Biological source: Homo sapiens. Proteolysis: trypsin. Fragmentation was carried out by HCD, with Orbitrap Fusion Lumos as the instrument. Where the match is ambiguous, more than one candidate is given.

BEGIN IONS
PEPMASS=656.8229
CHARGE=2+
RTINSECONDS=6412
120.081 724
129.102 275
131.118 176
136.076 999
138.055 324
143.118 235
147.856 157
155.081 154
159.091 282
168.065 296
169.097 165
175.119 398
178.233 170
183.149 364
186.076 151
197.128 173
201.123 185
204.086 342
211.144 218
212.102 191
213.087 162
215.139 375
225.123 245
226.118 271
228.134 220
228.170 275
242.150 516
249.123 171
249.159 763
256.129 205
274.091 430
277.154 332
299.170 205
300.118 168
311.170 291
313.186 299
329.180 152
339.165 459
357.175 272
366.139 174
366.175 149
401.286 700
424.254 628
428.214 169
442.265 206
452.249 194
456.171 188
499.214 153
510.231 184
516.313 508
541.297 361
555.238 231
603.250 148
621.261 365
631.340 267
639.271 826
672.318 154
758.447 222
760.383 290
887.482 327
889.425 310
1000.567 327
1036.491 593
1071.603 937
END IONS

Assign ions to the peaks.
175.12 is y1+ +R | 401.29 is y3+ +LL | 516.31 is y4+ +N(deam) | 631.34 is y5+ +D | 760.38 is y6+ +E | 889.43 is y7+ +E | 1036.49 is y8+ +F | 277.15 is b2+ +YL | 249.16 is a2+ | 120.08 is imm. F | 136.08 is imm. Y

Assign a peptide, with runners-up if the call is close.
{"YLFEEDN(deam)LLR": 0.99}

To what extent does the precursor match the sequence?
The calculated m/z is 656.8246, so the error is -2.6 ppm.